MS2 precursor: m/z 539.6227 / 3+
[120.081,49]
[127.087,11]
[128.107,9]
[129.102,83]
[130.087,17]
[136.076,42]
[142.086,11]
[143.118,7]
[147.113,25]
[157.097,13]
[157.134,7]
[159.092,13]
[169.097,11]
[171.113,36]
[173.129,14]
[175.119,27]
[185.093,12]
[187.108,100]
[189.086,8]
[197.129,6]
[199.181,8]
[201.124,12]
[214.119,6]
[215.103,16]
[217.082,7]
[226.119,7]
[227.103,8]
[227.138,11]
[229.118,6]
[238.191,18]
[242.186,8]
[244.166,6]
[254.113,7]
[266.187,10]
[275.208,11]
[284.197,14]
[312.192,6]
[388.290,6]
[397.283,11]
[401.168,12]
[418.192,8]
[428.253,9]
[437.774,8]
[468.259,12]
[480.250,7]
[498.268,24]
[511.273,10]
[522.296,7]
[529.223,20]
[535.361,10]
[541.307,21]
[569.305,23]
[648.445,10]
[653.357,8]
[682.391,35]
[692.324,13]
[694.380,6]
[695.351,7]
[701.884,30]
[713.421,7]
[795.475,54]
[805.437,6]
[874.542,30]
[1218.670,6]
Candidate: DVPSSEQPELFLKK (prob. 99%)
Mods: none
Calculated monoisotopic mass: 1615.8457 Da
Error: +0.3 ppm
Intensity explained: 42%
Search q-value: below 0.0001
Species: Homo sapiens
Neutral mass: 1615.846 Da
Identified fragments: 120.081 (imm F), 129.102 (y1-H2O), 130.087 (y1-NH3), 147.113 (y1), 187.108 (a2), 215.103 (b2), 275.208 (y2), 388.290 (y3), 401.168 (PSSE internal), 437.774 (y7(2+)), 468.259 (y12(3+)), 529.223 (PSSEQ internal), 535.361 (y4), 648.445 (y5), 653.357 (y11(2+)), 701.884 (y12(2+)), 874.542 (y7), 1218.670 (y10)

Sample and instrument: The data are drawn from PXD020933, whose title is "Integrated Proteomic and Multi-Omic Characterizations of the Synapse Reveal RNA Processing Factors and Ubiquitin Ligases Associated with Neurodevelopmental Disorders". Species in the dataset: Homo sapiens and Mus musculus. Sample conditions: strain: hiPSC-derived induced neurons; material: induced neurons; time: 3 weeks; extract: postsynaptic density fraction. Digestion: trypsin. Which instrument and fragmentation? Q Exactive and HCD.